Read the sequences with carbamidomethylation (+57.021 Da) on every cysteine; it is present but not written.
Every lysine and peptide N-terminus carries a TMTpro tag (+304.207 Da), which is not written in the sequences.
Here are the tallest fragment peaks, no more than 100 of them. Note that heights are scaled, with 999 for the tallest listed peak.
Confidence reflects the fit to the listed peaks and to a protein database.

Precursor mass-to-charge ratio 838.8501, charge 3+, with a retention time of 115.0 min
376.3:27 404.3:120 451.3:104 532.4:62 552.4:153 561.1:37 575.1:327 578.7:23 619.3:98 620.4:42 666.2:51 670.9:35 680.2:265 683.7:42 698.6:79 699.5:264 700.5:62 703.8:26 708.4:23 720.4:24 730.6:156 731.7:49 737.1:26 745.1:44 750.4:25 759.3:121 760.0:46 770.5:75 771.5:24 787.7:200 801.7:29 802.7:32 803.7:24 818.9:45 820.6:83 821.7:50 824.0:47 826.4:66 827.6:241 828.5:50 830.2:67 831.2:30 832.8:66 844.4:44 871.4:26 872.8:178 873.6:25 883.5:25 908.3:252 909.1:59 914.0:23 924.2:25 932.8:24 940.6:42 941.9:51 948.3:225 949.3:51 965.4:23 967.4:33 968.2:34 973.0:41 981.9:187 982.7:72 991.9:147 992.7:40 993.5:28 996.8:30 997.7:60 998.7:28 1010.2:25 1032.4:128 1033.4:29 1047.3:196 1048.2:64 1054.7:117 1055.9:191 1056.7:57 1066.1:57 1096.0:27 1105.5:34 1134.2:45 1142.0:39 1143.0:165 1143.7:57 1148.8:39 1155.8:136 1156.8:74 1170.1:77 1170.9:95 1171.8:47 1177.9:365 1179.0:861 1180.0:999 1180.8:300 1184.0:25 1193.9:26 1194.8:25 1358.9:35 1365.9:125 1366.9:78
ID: VQSPKPITGGLGAFTK via the M+1 peak, high
PTMs: only the fixed ones
Elemental formula: C97[13C]21H196N22[15N]6O30
Theoretical neutral mass: 2512.5199 Da
Bonds covered: 13 of 15
Measured neutral mass: 2513.528 Da (M+1 peak)
Residues whose order the peaks leave open: P4-K5, P6-I7
Assignments: y1 451.3, y2 552.4, y3 699.5, y4 770.5, y5 827.6, y6 940.6, y7 997.7, y8 1054.7, y9 1155.8, y11 1365.9, y13^2+ 948.3, y14^2+ 991.9, y15^2+ 1055.9, b1 404.3, b2 532.4, b3 619.3, b5 1148.8, b5^2+ 575.1, b7 1358.9, b7^2+ 680.2, b8^2+ 730.6, b9^2+ 759.3, b10^2+ 787.7, b12^2+ 872.8, b13^2+ 908.3, b14^2+ 981.9, b15^2+ 1032.4, b3 isotope 620.4, y3 isotope 700.5, y4 isotope 771.5, y5 isotope 828.5, y7 isotope 998.7, y9 isotope 1156.8, y11 isotope 1366.9

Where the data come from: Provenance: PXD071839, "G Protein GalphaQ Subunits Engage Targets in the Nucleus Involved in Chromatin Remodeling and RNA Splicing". Sampled organism(s): Homo sapiens. Experimental condition: strain: HEK293A; material: cells; extract: streptavidin pulldown of biotinylated proteins; multiplexed conditions: Galphaq(Q209L)-TurboID, Galphaq(wild type)-TurboID, TurboID-CaaX control. Protease used: trypsin. Setup: Orbitrap Fusion, CID. Low-resolution MS/MS; allow 0.5 m/z on fragment masses.